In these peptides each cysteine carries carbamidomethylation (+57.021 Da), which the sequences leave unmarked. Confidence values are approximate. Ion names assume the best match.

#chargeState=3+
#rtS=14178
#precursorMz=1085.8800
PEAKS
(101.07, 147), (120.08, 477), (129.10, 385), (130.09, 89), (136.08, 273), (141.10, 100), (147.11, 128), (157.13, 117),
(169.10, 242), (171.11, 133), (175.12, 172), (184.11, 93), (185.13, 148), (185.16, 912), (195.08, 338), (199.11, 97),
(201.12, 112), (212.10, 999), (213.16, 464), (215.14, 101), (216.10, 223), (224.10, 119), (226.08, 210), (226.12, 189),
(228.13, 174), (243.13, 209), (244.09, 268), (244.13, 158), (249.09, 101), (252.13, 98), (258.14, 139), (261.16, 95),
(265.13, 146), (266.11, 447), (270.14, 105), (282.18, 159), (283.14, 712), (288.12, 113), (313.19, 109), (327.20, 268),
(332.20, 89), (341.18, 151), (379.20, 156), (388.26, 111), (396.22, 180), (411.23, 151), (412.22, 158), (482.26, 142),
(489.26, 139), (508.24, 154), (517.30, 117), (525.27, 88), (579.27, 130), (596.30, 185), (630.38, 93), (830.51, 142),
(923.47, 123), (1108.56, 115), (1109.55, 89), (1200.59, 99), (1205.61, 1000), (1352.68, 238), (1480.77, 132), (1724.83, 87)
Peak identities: [(175.12, "y1"), (489.26, "y3"), (923.47, "y7"), (1108.56, "y9"), (1205.61, "y10"), (1352.68, "y11"), (1480.77, "y12"), (1724.83, "y14"), (212.10, "b2"), (283.14, "b3"), (396.22, "b4"), (525.27, "b5"), (596.30, "b6"), (195.08, "b2-17"), (265.13, "b3-18"), (266.11, "b3-17"), (379.20, "b4-17"), (508.24, "b5-17"), (184.11, "a2"), (141.10, "int PA-28"), (157.13, "int AL-28"), (169.10, "int PA"), (185.13, "int AL"), (215.14, "int LE-28"), (216.10, "int SQ"), (243.13, "int LE"), (244.13, "int DK"), (282.18, "int PAL"), (313.19, "int LAQ"), (332.20, "int AFL"), (411.23, "int PALE"), (482.26, "int PALEA"), (101.07, "Q immonium"), (120.08, "F immonium")]
Peptide call: NPALEAFLAQFSQLEDKFPGQSSFLWQR isolated at M+1 0.45; or NPALEAFLAQ[Deamidated]FSQLEDKFPGQSSFLWQR 0.25; or NPALEAFLAQFSQ[Deamidated]LEDKFPGQSSFLWQR 0.20
Species: Homo sapiens; Observed mass: 3254.618 Da (M+1 peak)

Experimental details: The sample originates from Homo sapiens. Breast tumor biopsy proteomes were interpreted against reference proteome profiles of primary mammary fibroblasts (quiescent, TGFβ- or IL-1β-treated) and of a breast carcinoma cell line. This dataset holds the reference profile of untreated ZR-75-1 breast cancer cells, cytoplasmic fraction, analysed by label-free shotgun proteomics. Conditions of this sample: strain: ZR-75-1; material: cultured breast cancer cells; health: breast carcinoma cell line; method: label-free LC-MS/MS, Q Exactive. The protease used was trypsin. The experiment used HCD for fragmentation.